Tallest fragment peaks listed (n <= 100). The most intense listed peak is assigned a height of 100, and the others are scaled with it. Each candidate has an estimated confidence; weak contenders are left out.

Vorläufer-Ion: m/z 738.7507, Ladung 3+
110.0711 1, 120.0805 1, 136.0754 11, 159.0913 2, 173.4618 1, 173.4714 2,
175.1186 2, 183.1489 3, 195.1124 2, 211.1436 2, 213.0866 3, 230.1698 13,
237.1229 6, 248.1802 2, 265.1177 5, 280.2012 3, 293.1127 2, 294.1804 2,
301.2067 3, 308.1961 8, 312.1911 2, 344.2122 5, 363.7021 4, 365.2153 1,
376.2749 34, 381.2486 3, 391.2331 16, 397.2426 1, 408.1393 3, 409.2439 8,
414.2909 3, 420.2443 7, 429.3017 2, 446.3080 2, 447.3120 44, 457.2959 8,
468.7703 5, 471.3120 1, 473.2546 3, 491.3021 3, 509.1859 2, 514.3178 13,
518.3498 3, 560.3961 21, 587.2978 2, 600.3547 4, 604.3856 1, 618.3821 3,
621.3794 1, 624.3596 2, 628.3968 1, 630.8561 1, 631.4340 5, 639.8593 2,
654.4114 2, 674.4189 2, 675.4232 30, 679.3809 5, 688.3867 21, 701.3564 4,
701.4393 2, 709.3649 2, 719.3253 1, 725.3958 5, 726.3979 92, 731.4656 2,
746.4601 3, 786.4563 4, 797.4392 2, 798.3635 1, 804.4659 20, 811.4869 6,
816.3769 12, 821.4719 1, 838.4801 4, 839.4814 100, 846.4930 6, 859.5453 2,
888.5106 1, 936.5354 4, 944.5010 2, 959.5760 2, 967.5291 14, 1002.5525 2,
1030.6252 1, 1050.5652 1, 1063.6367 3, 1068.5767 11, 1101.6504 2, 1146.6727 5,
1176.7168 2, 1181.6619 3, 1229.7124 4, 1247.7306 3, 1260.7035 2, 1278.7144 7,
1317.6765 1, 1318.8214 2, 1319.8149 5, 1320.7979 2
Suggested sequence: [+229.1629]-NLGPDLPPLTYEDLAK[+229.1629] (near certain, 99%)
Mods: a TMT 6/10/11-plex tag on the N-terminus and a TMT 6/10/11-plex tag on K16 | Formula: C96[13C]8H166N20[15N]2O30 | Monoisotopic mass: 2213.2349 Da | Mass error: -2.1 ppm | Bond coverage: 14 of 15 | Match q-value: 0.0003 | Organism: Chaetomium thermophilum | Neutral mass: 2213.230 Da
Identified fragments: 136.0754: imm(Y); 183.1489: internal-LP-CO; 195.1124: internal-PP; 211.1436: internal-LP; 213.0866: internal-PD; 230.1698: whole tag; 237.1229: internal-TY-CO; 265.1177: internal-TY; 293.1127: internal-YE; 294.1804: internal-PLT-H2O; 308.1961: internal-LPP; 312.1911: internal-PLT; 344.2122: b1; 376.2749: y1; 408.1393: internal-YED; 409.2439: internal-PPLT; 429.3017: a2; 447.3120: y2; 457.2959: b2; 509.1859: internal-TYED; 514.3178: b3; 560.3961: y3; 630.8561: y9-H2O(2+); 639.8593: y9(2+); 675.4232: y4; 679.3809: y10-H2O(2+); 688.3867: y10(2+); 709.3649: b5-NH3; 719.3253: internal-PLTYED; 726.3979: b5; 786.4563: y5-H2O; 804.4659: y5; 811.4869: a6; 821.4719: b6-H2O; 839.4814: b6; 936.5354: b7; 967.5291: y6; 1050.5652: y7-H2O; 1068.5767: y7; 1146.6727: b9; 1181.6619: y8; 1229.7124: b10-H2O; 1260.7035: y9-H2O; 1278.7144: y9

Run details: The sample derives from Thermochaetoides thermophila. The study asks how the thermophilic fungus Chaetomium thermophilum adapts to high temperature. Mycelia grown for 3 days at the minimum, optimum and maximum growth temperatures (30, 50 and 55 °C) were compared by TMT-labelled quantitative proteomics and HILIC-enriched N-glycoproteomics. The sample: strain: CGMCC 3.17990; material: mycelium; medium: CCM medium; time: 3 days growth; temperature: 30, 50 and 55 °C mixed in one TMT set; fraction: 1. The protease used was trypsin. Acquisition: HCD on Q Exactive Plus.